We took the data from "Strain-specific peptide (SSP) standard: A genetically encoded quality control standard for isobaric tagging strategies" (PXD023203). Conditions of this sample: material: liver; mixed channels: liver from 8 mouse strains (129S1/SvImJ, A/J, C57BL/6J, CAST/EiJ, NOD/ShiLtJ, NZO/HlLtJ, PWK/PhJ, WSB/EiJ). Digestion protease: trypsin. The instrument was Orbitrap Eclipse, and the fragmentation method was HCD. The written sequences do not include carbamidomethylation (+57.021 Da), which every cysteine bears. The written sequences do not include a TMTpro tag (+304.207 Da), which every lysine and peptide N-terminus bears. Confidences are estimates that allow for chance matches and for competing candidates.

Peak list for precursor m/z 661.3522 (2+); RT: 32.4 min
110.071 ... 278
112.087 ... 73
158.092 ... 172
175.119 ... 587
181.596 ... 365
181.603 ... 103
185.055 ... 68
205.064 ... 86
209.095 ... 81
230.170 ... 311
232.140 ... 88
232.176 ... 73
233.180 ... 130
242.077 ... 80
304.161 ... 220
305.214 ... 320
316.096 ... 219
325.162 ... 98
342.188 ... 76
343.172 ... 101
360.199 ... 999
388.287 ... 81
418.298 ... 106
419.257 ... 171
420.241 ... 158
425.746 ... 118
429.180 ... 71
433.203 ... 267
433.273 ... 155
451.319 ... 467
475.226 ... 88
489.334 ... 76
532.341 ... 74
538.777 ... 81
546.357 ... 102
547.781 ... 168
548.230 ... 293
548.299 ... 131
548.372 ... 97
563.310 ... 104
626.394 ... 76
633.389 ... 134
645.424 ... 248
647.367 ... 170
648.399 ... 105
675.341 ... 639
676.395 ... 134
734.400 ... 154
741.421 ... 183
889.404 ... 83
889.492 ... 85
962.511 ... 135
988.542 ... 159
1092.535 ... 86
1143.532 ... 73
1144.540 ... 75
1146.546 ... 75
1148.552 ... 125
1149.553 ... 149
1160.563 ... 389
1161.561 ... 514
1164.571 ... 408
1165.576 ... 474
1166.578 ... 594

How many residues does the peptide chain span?
Residues: 9.

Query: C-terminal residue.
R, that is, arginine.

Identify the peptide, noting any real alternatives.
- NLDSLDQGR [0.99]

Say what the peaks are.
112.087	R-NH3 immonium
158.092	y1-NH3
175.119	y1
232.140	y2
305.214	intact tag
342.188	y3-H2O
343.172	y3-NH3
360.199	y3
419.257	b1
475.226	y4
532.341	b2
647.367	b3
675.341	y6
734.400	b4
962.511	b6

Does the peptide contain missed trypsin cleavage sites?
No missed sites.

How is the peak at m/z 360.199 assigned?
Assignment for m/z 360.199: y3, i.e. the last 3 residues (QGR), charge 1+.

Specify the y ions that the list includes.
y1, y2, y3, y4 and y6.

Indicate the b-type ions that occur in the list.
b1, b2, b3, b4 and b6.